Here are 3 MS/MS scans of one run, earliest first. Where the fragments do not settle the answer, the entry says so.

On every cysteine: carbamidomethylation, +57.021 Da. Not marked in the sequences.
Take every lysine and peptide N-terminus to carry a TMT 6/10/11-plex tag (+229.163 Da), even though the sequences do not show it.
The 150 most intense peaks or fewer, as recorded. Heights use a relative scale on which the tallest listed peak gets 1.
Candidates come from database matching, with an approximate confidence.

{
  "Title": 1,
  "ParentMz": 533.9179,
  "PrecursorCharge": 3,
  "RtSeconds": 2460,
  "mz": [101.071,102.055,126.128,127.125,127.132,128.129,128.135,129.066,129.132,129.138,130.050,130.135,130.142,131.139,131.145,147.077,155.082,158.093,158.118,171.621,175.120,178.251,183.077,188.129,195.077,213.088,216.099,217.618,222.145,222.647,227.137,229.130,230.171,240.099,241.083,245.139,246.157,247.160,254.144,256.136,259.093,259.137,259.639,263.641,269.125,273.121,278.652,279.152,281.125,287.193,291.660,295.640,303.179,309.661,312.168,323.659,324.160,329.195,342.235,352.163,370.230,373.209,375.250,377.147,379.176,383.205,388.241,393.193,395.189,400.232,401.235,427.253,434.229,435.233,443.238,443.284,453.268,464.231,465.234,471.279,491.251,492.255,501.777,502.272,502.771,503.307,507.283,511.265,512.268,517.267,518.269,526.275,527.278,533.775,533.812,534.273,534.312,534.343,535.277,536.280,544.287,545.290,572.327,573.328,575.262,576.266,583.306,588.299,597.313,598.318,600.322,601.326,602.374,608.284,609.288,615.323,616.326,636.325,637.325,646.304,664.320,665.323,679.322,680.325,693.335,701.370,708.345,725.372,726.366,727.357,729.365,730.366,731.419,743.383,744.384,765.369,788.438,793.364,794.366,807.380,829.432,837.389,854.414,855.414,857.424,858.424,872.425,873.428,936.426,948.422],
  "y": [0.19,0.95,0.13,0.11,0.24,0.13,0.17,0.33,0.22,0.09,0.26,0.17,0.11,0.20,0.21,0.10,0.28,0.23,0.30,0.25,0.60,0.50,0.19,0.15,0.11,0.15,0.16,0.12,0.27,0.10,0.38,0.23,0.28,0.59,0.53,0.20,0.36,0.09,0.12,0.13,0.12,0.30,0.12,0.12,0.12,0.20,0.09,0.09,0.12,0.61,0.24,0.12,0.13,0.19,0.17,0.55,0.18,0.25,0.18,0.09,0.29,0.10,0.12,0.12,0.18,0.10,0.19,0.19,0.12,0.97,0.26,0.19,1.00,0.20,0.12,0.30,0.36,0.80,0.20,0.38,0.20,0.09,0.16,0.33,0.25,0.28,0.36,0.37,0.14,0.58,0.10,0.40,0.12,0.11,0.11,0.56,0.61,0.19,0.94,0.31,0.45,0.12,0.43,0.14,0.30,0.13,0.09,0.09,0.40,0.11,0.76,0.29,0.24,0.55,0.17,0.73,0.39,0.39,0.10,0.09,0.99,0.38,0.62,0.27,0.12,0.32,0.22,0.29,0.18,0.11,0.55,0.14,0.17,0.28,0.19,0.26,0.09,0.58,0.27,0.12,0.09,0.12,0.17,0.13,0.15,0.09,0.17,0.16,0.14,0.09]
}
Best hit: GM(+15.99)TEEQAQAM(+31.99)AR (prob. 85%) or something unlisted (prob. 15%)
Peak annotations:
434.229 b_2
664.320 b_4
102.055 immonium E
600.322 b_4-CH4SO
679.322 y_6
287.193 b_1
175.120 y_1
793.364 b_5
517.267 b_3-H2O
608.284 y_5
729.365 b_5-CH4SO
636.325 a_4
665.323 b_4 M+1
471.279 b_3-CH4SO
246.157 y_2
507.283 a_3
370.230 b_2-CH4SO
601.326 b_4-CH4SO M+1
230.171 intact tag
680.325 y_6 M+1
794.366 b_5 M+1
765.369 a_5
127.132 reporter
229.130 y_2-NH3
158.093 y_1-NH3
129.132 reporter
131.145 reporter
435.233 b_2 M+1
131.139 reporter
101.071 immonium Q
130.135 reporter
128.135 reporter
609.288 y_5 M+1
857.424 b_6-CH4SO
936.426 y_8
730.366 b_5-CH4SO M+1
126.128 reporter
128.129 reporter
807.380 y_7
130.142 reporter
127.125 reporter
518.269 b_3-H2O M+1
637.325 a_4 M+1
247.160 y_2 M+1
858.424 b_6-CH4SO M+1
129.138 reporter
646.304 b_4-H2O

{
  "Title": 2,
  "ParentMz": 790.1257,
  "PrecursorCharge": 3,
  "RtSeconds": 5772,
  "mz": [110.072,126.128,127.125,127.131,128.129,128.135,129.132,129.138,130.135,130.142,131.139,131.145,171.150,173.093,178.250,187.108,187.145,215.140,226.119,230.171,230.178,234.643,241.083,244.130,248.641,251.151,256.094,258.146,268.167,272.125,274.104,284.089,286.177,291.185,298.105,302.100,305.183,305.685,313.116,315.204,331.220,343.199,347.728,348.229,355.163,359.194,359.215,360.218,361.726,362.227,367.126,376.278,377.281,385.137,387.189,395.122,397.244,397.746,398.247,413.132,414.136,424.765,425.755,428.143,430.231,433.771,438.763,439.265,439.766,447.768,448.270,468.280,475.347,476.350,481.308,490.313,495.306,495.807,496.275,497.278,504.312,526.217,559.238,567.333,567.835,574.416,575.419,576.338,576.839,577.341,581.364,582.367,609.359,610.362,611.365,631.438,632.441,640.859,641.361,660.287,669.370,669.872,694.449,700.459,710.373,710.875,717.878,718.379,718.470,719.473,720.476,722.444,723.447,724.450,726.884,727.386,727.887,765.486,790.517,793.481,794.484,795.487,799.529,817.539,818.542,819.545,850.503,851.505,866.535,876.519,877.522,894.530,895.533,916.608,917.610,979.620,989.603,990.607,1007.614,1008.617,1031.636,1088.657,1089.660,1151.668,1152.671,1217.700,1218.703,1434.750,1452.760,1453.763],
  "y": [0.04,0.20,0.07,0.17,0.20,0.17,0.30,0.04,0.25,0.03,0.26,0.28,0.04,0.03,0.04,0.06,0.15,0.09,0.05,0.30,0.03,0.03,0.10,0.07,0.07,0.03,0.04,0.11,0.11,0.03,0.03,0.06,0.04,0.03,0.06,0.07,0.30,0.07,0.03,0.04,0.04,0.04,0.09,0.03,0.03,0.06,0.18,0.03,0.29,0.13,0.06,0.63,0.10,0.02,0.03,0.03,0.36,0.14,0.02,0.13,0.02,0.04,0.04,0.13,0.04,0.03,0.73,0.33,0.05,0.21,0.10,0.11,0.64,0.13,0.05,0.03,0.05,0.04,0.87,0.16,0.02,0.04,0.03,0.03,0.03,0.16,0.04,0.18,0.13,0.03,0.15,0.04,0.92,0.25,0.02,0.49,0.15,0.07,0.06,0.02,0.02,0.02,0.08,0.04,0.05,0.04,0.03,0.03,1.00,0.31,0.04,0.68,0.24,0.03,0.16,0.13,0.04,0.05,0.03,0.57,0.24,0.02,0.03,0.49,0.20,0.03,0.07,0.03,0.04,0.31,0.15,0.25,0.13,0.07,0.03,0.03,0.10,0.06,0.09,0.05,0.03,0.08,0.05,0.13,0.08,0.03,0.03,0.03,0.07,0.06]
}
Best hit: no reliable match

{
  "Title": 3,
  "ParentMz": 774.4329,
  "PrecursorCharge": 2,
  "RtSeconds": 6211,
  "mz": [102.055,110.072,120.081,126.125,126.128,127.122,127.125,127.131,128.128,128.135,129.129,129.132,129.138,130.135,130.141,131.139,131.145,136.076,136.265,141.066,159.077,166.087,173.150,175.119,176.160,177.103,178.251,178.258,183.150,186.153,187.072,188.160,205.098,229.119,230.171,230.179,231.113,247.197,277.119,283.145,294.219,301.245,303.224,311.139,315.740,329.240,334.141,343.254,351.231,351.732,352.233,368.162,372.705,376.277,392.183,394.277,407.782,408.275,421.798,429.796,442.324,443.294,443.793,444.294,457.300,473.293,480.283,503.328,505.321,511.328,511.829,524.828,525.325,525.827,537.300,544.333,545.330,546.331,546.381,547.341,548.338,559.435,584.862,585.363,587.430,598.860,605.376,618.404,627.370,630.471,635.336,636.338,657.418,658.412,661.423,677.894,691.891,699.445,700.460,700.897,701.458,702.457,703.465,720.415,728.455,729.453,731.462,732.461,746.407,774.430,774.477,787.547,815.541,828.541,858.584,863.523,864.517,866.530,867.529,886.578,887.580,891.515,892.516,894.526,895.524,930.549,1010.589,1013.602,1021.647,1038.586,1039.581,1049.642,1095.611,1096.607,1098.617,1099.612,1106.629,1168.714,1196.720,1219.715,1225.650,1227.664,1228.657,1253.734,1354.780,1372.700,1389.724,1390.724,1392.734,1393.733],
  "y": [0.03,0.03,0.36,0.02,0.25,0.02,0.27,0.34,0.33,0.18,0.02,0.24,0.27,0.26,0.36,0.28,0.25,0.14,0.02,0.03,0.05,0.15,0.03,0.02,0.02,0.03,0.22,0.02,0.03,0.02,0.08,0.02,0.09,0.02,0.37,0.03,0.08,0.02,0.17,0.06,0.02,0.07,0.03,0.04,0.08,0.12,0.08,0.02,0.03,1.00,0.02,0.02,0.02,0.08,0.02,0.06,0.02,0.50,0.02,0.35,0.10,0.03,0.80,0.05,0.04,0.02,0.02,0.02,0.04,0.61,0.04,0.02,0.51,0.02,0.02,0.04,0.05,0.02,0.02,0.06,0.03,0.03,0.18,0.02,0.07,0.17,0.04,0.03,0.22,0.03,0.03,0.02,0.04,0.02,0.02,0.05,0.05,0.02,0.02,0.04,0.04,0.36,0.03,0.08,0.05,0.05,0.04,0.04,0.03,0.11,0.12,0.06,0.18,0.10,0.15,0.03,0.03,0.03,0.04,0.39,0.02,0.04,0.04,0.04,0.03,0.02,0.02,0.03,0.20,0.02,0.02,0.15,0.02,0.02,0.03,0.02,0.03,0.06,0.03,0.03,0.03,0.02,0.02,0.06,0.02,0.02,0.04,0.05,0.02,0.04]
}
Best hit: KDLAYFGEF (prob. 99%)
Peak annotations:
443.793 b_4²⁺
525.325 b_5²⁺
886.578 b_4
230.171 intact tag
120.081 immonium F
130.141 reporter
702.457 b_2
127.131 reporter
128.128 reporter
131.139 reporter
127.125 reporter
129.138 reporter
130.135 reporter
131.145 reporter
126.128 reporter
129.132 reporter
627.370 b_7²⁺
1021.647 a_5
128.135 reporter
815.541 b_3
598.860 b_6²⁺
277.119 y_2-H2O
1049.642 b_5
858.584 a_4
166.087 y_1
136.076 immonium Y
774.430 parent²⁺
334.141 y_3-H2O
587.430 b_1
1168.714 a_6
787.547 a_3
1253.734 b_7
691.891 b_8²⁺
444.294 b_4²⁺ M+1
703.465 b_2 M+1
559.435 a_1
102.055 immonium E
1196.720 b_6
368.162 YFG internal
525.827 b_5²⁺ M+1
887.580 b_4 M+1
129.129 reporter
126.125 reporter
127.122 reporter

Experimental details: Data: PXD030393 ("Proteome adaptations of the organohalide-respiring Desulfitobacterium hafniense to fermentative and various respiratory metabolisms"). organism=Desulfitobacterium hafniense DCB-2. Sample conditions: strain: DCB-2; material: cells; extract: OFF-Gel peptide fraction; fraction: 02. Digestion of the proteins employed trypsin. Instrument and fragmentation method: Orbitrap Fusion Lumos, HCD.